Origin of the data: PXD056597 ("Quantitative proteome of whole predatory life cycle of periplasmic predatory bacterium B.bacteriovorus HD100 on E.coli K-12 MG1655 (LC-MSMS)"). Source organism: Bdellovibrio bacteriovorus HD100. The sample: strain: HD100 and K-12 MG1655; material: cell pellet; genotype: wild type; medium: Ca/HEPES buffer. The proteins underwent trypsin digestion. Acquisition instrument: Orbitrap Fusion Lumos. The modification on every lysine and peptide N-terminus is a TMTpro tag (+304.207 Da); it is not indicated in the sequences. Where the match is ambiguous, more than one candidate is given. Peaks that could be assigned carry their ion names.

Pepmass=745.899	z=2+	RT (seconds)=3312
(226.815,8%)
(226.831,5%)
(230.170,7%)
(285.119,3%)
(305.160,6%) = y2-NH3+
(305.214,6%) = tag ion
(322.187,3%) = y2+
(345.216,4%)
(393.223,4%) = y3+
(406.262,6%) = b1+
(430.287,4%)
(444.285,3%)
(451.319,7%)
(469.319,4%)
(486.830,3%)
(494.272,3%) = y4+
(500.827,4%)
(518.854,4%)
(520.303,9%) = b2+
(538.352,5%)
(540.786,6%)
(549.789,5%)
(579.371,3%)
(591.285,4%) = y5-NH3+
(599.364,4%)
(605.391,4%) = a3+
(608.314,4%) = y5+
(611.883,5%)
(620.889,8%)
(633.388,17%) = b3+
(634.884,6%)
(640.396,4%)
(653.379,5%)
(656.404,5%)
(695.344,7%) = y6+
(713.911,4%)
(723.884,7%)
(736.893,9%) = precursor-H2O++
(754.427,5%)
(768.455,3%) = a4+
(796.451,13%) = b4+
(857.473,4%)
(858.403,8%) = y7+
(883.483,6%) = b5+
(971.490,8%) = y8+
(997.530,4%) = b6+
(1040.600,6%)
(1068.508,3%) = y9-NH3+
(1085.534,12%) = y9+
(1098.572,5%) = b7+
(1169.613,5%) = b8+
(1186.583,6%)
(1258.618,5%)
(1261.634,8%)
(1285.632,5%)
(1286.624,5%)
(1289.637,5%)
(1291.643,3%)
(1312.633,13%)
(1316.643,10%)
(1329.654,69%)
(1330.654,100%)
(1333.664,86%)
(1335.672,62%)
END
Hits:
#1 TNLYSNTAFR	0.99
Modifications: only the fixed ones
Monoisotopic mass: 1489.7850 Da
Intensity explained: 22%
Backbone bonds with an ion: 8 of 9
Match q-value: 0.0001
From protein: Xanthine dehydrogenase, C-terminal subunit (xdhB, Q6MJY2)
Position in protein: 332-341
Protein's organism: Bdellovibrio bacteriovorus
Residues the ladder does not order: F9-R10